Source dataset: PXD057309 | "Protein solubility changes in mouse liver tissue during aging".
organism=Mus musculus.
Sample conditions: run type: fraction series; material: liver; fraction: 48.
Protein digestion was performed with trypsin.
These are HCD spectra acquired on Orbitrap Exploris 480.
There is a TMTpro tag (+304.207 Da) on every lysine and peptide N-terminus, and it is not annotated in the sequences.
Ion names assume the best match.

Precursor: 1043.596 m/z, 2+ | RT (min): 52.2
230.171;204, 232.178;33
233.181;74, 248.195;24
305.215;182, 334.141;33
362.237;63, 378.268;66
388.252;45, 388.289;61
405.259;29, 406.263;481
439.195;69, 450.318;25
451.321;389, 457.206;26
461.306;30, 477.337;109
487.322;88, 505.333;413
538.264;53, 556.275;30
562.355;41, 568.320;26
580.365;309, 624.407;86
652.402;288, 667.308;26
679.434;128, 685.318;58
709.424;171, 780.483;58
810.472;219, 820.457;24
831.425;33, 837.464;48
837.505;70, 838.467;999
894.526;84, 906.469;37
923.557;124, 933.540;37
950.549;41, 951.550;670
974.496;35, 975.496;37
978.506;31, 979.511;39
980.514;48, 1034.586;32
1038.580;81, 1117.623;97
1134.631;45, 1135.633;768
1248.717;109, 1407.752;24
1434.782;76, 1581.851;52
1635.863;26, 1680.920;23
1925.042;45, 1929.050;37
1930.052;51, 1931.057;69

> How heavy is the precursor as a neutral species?
A neutral mass of 2085.177 Da follows from (m/z − 1.00728) × 2.

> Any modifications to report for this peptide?
The answer is no.

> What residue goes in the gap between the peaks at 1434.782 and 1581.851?
The gap is 147.069, which matches phenylalanine (F), residue mass 147.068.

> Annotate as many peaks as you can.
- 451.32: y1
- 580.37: y2
- 679.43: y3
- 780.48: y4
- 837.51: y5
- 894.53: y6
- 1038.58: y8
- 568.32: y9^2+
- 1248.72: y10
- 1434.78: y12
- 1581.85: y13
- 1680.92: y14
- 406.26: b1
- 505.33: b2
- 652.40: b3
- 709.42: b4
- 838.47: b5
- 951.55: b6
- 1135.63: b8
- 1407.75: b12
- 1635.86: b14
- 562.36: y2-H2O
- 487.32: b2-H2O
- 820.46: b5-H2O
- 933.54: b6-H2O
- 1117.62: b8-H2O
- 378.27: a1
- 477.34: a2
- 624.41: a3
- 810.47: a5
- 923.56: a6
- 1034.59: p-H2O^2+
- 334.14: internal-FGE
- 457.21: internal-PSGGGT
- 305.22: intact tag

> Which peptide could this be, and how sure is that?
1. TVFGELPSGGGTVEK [0.99]